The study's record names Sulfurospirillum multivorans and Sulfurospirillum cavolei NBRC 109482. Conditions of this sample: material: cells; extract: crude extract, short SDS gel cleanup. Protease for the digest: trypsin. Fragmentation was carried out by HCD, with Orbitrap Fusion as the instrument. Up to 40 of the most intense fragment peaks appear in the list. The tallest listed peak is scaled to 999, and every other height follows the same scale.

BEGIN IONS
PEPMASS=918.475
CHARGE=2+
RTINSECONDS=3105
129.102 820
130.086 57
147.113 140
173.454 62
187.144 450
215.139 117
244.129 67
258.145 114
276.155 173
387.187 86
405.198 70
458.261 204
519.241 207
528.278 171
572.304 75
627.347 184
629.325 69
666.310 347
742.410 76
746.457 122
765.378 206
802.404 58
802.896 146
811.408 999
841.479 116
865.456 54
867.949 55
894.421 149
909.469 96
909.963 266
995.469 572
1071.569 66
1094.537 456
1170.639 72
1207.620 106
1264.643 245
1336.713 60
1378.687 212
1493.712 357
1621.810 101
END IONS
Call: TIKDNGLVTEVFNEEK [0.99]
Calculated monoisotopic mass: 1834.9313 Da
Backbone bonds with an ion: 15 of 15
Species: Sulfurospirillum multivorans
Order not shown by the fragments: none
Labelled peaks:
mz,ion
147.113,y1
276.155,y2
405.198,y3
519.241,y4
666.310,y5
765.378,y6
894.421,y7
995.469,y8
1094.537,y9
1207.620,y10
1264.643,y11
1378.687,y12
1493.712,y13
1621.810,y14
811.408,y14++
867.949,y15++
215.139,b2
458.261,b4
572.304,b5
629.325,b6
742.410,b7
841.479,b8
1071.569,b10
1170.639,b11
129.102,y1-H2O
130.086,y1-NH3
258.145,y2-H2O
387.187,y3-H2O
802.404,y14-H2O++
802.896,y14-NH3++
187.144,a2
909.469,prec-H2O++
909.963,prec-NH3++
244.129,internal KD